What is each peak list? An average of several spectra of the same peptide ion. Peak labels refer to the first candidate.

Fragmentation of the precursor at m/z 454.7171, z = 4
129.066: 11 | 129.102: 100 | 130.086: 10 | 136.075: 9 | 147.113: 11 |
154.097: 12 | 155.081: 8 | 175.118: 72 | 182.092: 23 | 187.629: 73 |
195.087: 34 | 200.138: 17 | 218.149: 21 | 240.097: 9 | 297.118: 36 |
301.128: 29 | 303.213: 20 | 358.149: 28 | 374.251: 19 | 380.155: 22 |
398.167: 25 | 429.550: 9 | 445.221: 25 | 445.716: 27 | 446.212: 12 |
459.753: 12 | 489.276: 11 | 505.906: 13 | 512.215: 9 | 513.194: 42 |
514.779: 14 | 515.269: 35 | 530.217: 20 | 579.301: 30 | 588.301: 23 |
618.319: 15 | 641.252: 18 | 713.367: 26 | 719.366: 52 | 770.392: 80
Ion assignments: 155.081 a2 | 175.118 y1 | 187.629 y3 2+ | 200.138 internal-AK | 303.213 y2 | 374.251 y3 | 459.753 y8 2+ | 489.276 y4 | 513.194 b5 | 514.779 y9-H2O 2+ | 515.269 y9-NH3 2+ | 579.301 y10-H2O 2+ | 588.301 y10 2+ | 618.319 y5 | 641.252 b6 | 719.366 y6
Likeliest peptide: Q(pyro)ADTNQEQAKTEDAKR
Match confidence: firm
Other contenders: nothing close
Calculated mass: 1814.8395 Da | Explained intensity: 43% | Bond coverage: 9 of 15 | Organism: Escherichia coli

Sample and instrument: The sample material stems from Escherichia coli. Tandem mass spectra were obtained by HCD.